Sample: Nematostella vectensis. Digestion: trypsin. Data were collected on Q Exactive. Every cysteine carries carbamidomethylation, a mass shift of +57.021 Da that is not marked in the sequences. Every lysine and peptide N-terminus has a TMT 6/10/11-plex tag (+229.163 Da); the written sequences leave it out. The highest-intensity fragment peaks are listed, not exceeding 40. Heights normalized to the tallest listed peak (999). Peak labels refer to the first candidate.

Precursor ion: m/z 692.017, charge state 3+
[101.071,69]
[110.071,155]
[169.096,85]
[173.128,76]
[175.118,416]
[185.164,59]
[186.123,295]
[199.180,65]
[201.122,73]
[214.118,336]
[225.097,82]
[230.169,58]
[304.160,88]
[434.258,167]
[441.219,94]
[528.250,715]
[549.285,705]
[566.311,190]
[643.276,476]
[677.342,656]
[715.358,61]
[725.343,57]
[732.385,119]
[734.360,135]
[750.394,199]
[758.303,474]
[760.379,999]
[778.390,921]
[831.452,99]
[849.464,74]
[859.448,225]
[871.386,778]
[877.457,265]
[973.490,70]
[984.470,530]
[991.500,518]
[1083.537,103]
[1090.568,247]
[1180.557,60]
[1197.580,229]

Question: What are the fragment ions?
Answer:
mz,ion
175.118,y1
304.160,y2
441.219,y3
528.250,y4
643.276,y5
758.303,y6
871.386,y7
984.470,y8
1083.537,y9
1197.580,y10
434.258,b2
549.285,b3
677.342,b4
778.390,b5
877.457,b6
991.500,b7
1090.568,b8
1180.557,y10-NH3
760.379,b5-H2O
859.448,b6-H2O
973.490,b7-H2O
750.394,a5
849.464,a6
173.128,int(TV-CO)
186.123,int(VN-CO)
201.122,int(TV)
214.118,int(VN)
225.097,int(SH)
101.071,Imm-Q
110.071,Imm-H
230.169,intact tag

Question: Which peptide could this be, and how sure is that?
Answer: GFDQTVNVILDDSHER
Confidence in the match: 0.99

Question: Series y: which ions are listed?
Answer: y1, y2, y3, y4, y5, y6, y7, y8, y9 and y10.